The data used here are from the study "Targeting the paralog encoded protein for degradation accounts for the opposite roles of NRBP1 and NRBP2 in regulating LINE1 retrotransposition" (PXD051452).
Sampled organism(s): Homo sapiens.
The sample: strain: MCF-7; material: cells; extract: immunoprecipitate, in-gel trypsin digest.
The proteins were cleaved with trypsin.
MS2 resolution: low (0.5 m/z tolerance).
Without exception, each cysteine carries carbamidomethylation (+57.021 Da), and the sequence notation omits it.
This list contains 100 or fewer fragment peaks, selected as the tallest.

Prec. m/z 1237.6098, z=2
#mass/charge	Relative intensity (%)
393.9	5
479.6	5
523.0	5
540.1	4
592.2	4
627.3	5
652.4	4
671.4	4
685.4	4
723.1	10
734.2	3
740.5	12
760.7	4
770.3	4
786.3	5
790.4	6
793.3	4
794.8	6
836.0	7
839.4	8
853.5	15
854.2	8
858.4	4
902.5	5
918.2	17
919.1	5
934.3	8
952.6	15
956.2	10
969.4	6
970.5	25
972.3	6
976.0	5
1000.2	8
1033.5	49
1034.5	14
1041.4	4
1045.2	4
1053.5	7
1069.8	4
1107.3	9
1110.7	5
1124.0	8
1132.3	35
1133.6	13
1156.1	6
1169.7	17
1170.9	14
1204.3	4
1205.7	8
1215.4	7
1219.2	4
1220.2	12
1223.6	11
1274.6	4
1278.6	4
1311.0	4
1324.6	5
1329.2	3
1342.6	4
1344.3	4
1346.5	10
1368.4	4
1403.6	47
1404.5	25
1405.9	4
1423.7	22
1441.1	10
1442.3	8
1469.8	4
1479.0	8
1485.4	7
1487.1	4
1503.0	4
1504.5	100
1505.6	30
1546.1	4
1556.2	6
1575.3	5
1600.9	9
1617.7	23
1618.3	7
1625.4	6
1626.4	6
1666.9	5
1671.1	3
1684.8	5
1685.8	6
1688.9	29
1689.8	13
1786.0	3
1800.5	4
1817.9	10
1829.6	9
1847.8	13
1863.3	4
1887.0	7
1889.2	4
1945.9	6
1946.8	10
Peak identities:
mz,ion
627.3,y5
790.4,y6 +Y
918.2,y7 +Q
1033.5,y8 +D
1132.3,y9 +V
1346.5,y11 +LT
1403.6,y12 +G
1504.5,y13 +T
1617.7,y14 +I
1688.9,y15 +A
1817.9,y16 +E
1945.9,y18 +GA
786.3,b9
970.5,b11 +AI
1342.6,b15
1684.8,b18 +VDQ
1847.8,b19 +Y
839.4,b10-H2O
952.6,b11-H2O
1053.5,b12-H2O
1223.6,b14-H2O
1324.6,b15-H2O
1423.7,b16-H2O
1829.6,b19-H2O
919.1,y7 isotope
1034.5,y8 isotope
1404.5,y12 isotope
1505.6,y13 isotope
1685.8,b18 isotope
1689.8,y15 isotope
Possible identities:
  VSLGGDGAEAITGLTVDQYGM(+15.99)LYK (near certain, 99%)
Modified residues: oxidation on M21; Formula: C108H172N26O38S; Monoisotopic mass: 2473.2047 Da; Precursor mass error: +0.2 ppm; Explained intensity: 56%; Bond coverage: 12 of 23; Source protein: Ataxin-1-like (ATXN1L, P0C7T5); Species: Homo sapiens; Observed mass: 2473.205 Da; Residues whose order the peaks leave open: V1-D6, G7-A8, L14-T15, G20-K24